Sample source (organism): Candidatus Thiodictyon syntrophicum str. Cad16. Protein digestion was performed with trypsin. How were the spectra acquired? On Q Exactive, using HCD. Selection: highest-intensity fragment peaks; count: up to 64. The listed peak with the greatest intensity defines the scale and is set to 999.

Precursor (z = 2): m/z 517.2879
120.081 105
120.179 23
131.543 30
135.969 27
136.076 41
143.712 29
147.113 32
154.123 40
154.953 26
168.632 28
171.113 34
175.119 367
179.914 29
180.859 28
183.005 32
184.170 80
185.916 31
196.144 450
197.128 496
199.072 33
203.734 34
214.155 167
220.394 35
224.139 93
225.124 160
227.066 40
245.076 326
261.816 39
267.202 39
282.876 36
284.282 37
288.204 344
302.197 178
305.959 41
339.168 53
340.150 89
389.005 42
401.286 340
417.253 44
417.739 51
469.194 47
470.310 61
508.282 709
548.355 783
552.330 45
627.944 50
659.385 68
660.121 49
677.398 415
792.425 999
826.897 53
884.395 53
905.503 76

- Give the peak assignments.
  175.119: y1 +R; 288.204: y2 +L; 401.286: y3 +L; 548.355: y4 +F; 677.398: y5 +E; 792.425: y6 +D; 905.503: y7 +L; 659.385: y5-H2O; 224.139: b2-H2O; 225.124: b2-NH3; 339.168: b3-H2O; 340.150: b3-NH3; 469.194: b4-NH3; 214.155: a2; 508.282: precursor-H2O 2+; 227.066: internal DE-H2O; 245.076: internal DE; 120.081: F immonium

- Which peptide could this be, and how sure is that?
  QLDEFLLR
Confidence: 99%

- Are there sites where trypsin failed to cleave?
  No.

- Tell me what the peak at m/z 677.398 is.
  The signal at m/z 677.398 corresponds to y5, namely the last 5 residues (EFLLR), charge 1+.